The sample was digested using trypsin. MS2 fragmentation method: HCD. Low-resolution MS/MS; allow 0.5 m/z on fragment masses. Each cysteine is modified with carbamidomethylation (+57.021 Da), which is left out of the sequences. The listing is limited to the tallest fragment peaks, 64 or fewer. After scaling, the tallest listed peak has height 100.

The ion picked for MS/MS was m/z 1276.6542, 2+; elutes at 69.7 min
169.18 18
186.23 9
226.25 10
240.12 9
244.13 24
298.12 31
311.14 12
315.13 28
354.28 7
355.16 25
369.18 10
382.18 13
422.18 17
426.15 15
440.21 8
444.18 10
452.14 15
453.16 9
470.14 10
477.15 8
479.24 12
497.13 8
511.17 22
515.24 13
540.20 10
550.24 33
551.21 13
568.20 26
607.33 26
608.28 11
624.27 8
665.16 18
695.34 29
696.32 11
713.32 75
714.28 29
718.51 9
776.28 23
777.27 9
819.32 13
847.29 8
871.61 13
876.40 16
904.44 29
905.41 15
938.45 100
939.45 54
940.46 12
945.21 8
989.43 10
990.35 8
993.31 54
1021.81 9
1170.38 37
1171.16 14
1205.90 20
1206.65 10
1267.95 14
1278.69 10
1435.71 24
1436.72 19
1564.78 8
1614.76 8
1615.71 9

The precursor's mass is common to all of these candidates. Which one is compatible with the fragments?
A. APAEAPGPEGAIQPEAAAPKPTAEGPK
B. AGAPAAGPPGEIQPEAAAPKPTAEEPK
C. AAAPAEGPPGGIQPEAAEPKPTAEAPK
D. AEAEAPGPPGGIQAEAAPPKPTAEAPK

Best fit: C

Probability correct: 0.99
Annotated peaks:
  244.13 y2 +PK
  315.13 y3 +A
  444.18 y4 +E
  515.24 y5 +A
  713.32 y7 +PT
  938.45 y9 +PK
  1435.71 y14
  718.51 y14^2
  993.31 y20^2
  1170.38 y24^2
  311.14 b4
  382.18 b5 +A
  511.17 b6 +E
  568.20 b7 +G
  665.16 b8 +P
  819.32 b10 +PG
  876.40 b11 +G
  989.43 b12 +I
  1614.76 b18
  298.12 y3-NH3
  426.15 y4-H2O
  497.13 y5-H2O
  695.34 y7-H2O
  550.24 b7-H2O
  354.28 a5
  540.20 a7
  551.21 b7-H2O isotope
  714.28 y7 isotope
  939.45 y9 isotope
  1436.72 y14 isotope
  1615.71 b18 isotope